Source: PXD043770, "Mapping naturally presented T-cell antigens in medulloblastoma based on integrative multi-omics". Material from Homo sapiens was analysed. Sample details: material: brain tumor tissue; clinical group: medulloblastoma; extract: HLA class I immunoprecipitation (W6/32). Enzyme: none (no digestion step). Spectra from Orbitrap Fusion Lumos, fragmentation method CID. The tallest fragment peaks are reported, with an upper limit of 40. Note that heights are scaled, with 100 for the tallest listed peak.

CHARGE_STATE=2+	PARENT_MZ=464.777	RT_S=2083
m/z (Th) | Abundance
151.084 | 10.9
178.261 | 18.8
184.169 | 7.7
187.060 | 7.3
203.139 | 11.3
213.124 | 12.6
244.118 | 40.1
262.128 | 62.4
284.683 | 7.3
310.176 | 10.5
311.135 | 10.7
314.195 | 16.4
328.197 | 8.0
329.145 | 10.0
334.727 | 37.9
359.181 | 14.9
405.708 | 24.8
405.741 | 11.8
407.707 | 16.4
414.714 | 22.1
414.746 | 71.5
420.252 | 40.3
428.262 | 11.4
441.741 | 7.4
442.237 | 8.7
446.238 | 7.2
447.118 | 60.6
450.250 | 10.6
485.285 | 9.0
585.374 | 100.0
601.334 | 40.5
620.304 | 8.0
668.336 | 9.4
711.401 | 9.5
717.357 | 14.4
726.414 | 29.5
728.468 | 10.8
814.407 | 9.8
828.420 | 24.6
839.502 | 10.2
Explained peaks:
203.139 y2 +LA
728.468 y7
329.145 b3 +AEQ
726.414 b7
839.502 b8 +L
420.252 b8++
311.135 b3-H2O
Best hit: AEQAKVVLA - low; AEKVLGGAIA - very low
More than one sequence is compatible with the scan.
Measured neutral mass: 927.539 Da
Probable co-eluting peptide: QEAPPPPPP, 2+, precursor 465.24. Ions: y2 213.124, y3 310.176, y6 601.334, b6 620.304, b7 717.357, b8 814.407